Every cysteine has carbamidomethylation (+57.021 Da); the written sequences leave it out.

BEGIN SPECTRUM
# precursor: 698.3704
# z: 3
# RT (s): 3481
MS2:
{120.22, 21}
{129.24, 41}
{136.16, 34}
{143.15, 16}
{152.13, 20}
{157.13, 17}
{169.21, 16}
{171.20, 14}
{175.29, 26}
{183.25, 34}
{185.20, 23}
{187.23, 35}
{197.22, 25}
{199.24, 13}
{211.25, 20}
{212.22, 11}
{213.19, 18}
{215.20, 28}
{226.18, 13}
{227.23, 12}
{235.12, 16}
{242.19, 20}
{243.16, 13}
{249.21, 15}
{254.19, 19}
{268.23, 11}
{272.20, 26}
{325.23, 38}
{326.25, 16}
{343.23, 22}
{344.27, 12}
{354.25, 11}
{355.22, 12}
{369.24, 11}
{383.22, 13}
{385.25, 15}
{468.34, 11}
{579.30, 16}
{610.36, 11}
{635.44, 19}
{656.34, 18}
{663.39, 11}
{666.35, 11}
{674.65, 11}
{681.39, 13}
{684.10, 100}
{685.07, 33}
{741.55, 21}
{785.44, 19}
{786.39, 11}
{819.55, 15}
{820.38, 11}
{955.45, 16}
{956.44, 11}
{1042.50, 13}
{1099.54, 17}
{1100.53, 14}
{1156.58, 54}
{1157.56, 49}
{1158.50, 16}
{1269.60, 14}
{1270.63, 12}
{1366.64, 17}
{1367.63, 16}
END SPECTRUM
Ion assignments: y12^2 (684.10); y10 (1156.58); y10 isotope (1157.56); b2 (129.24); b4-H2O (325.23); immonium Y (136.16); y1 (175.29); b4 (343.23); y13^2 (741.55); b3 (242.19); y2^2 (152.13); y11^2 (635.44); y5 (785.44); y4 (656.34); y9 (1099.54); y12 (1366.64); y1-H2O (157.13); y7 (955.45); y12 isotope (1367.63); y15^2 (819.55); y11 (1269.60); y9 isotope (1100.53); y8 (1042.50); y11 isotope (1270.63); y7 isotope (956.44); y5 isotope (786.39)
Peptide call: AGLTLGVDPLGGSGIEYW(+3.99)KR (confidence 0.85)
Mods: oxidation to kynurenine on W18; Monoisotopic mass: 2092.0953 Da; Cleavages seen: 15 of 19; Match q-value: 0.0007; Species: Escherichia coli

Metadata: In terms of species, the sample is from Escherichia coli. Clinical Escherichia coli and Klebsiella pneumoniae isolates were profiled by whole genome sequencing, broth microdilution susceptibility testing and shotgun proteomics to see which antimicrobial resistance proteins can be detected by LC-MS/MS and explain resistance to beta-lactams, aminoglycosides and fluoroquinolones. Protein abundances, including porins, were compared between resistant and susceptible isolates. Overnight Mueller-Hinton II broth cultures pelleted; lysis in deoxycholate buffer with heat and sonication, reduction, alkylation, acetone precipitation, trypsin digestion; nano-LC C18 90-min gradient, Orbitrap Fusion Lumos DDA, HCD with ion trap MS/MS. The sample: material: cell pellet; medium: Mueller-Hinton II broth; time: overnight culture. The proteins had been digested by trypsin. Spectra were recorded on Orbitrap Fusion Lumos using HCD fragmentation. Fragment masses are of low resolution, good to about 0.5 m/z.